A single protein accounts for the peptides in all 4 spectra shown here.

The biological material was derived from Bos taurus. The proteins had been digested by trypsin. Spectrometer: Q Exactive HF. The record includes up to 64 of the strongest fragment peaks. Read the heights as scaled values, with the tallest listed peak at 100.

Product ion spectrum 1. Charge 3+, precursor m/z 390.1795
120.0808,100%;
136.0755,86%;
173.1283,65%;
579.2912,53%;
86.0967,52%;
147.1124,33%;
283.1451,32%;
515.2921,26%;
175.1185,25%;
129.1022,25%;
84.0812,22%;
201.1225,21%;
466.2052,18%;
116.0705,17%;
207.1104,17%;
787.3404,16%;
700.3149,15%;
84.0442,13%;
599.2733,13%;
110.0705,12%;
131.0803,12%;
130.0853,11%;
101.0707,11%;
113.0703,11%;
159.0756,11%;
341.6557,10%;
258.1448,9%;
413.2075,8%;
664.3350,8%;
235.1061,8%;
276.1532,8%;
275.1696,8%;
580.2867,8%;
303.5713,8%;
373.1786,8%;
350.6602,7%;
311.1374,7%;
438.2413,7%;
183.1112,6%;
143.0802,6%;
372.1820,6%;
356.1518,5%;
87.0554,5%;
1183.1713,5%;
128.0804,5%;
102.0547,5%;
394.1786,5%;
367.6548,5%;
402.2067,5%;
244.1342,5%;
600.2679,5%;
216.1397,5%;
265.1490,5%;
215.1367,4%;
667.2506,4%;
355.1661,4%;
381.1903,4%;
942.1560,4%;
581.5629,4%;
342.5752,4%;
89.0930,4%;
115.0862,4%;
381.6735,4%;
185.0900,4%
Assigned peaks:
* 147.1124 = y1 +K
* 276.1532 = y2 +E
* 413.2075 = y3 +H
* 207.1104 = y3++
* 599.2733 = y5 +GE
* 700.3149 = y6 +T
* 350.6602 = y6++
* 787.3404 = y7 +S
* 394.1786 = y7++
* 311.1374 = b2 +FY
* 129.1022 = y1-H2O
* 130.0853 = y1-NH3
* 258.1448 = y2-H2O
* 341.6557 = y6-H2O++
* 283.1451 = a2
* 84.0442 = imm(E-H2O)
* 84.0812 = imm(K-NH3)
* 102.0547 = imm(E)
* 110.0705 = imm(H)
* 120.0808 = imm(F)
* 136.0755 = imm(Y)
Call: FYASTGEHEK, 99%

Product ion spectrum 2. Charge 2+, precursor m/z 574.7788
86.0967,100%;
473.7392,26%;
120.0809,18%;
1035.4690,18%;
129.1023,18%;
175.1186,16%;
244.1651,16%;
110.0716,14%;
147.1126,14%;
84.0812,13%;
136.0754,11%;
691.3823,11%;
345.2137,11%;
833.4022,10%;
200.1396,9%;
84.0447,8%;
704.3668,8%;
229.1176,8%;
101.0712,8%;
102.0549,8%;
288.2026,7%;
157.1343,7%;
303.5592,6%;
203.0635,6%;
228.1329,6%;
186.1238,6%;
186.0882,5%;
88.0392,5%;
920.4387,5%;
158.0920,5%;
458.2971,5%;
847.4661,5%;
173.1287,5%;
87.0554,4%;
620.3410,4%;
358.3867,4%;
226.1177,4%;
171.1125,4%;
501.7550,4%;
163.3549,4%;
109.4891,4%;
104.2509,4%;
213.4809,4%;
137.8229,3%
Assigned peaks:
* 147.1126 = y1 +K
* 244.1651 = y2 +P
* 345.2137 = y3 +T
* 458.2971 = y4 +I
* 704.3668 = y6 +MD
* 833.4022 = y7 +E
* 920.4387 = y8 +S
* 1035.4690 = y9 +D
* 229.1176 = b2 +LD
* 129.1023 = y1-H2O
* 84.0447 = imm(E-H2O)
* 84.0812 = imm(K-NH3)
* 86.0967 = imm(L/I)
* 88.0392 = imm(D)
* 102.0549 = imm(E)
Call: LDSEMDITPK, 99%

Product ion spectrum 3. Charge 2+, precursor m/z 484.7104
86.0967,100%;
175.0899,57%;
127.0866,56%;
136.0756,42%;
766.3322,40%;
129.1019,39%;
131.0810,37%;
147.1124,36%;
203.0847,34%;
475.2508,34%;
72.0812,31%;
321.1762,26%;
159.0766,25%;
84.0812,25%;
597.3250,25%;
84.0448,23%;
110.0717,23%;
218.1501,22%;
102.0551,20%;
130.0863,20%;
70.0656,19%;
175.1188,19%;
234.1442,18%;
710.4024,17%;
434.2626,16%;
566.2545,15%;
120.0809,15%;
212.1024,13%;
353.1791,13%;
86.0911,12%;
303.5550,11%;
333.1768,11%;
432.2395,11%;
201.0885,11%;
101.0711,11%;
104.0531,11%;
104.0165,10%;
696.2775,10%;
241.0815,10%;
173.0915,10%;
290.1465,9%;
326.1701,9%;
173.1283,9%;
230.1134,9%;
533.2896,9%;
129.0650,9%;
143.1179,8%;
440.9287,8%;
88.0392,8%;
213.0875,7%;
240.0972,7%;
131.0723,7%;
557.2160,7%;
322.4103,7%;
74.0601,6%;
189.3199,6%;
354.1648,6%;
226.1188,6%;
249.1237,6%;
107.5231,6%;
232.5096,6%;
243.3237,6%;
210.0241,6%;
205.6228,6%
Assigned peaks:
* 175.1188 = y1 +R
* 290.1465 = y2 +D
* 566.2545 = y4 +FE
* 766.3322 = y6 +AE
* 203.0847 = b2 +AM
* 175.0899 = a2
* 84.0448 = imm(E-H2O)
* 88.0392 = imm(D)
* 102.0551 = imm(E)
* 104.0531 = imm(M)
* 120.0809 = imm(F)
Call: AMAEFEDR, 90%

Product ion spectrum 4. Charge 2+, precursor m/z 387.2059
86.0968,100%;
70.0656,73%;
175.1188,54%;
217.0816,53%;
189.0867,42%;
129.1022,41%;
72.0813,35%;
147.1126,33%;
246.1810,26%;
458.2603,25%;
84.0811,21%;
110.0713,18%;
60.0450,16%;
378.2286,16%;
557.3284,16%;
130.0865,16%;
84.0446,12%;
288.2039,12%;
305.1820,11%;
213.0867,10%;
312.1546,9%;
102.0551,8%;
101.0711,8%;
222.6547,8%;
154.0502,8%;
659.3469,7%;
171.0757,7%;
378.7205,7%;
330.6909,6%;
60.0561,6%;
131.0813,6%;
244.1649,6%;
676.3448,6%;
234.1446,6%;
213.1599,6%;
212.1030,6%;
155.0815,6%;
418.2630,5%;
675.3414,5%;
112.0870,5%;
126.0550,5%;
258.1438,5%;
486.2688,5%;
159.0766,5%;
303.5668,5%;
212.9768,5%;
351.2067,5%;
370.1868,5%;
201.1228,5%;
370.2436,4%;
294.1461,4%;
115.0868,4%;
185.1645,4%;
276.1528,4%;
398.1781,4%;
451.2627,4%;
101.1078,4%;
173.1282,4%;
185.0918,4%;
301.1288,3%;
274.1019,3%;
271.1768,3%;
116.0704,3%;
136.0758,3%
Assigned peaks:
* 147.1126 = y1 +K
* 246.1810 = y2 +V
* 458.2603 = y4 +PD
* 557.3284 = y5 +V
* 217.0816 = b2 +SE
* 129.1022 = y1-H2O
* 130.0865 = y1-NH3
* 60.0450 = a1
* 189.0867 = a2
* 312.1546 = VPD internal
* 70.0656 = imm(P)
* 72.0813 = imm(V)
* 84.0446 = imm(E-H2O)
* 84.0811 = imm(K-NH3)
* 101.1078 = imm(K)
* 102.0551 = imm(E)
Call: SEVPDVK, 95%

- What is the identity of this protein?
  Myoferlin (MYOF, F1N3I4).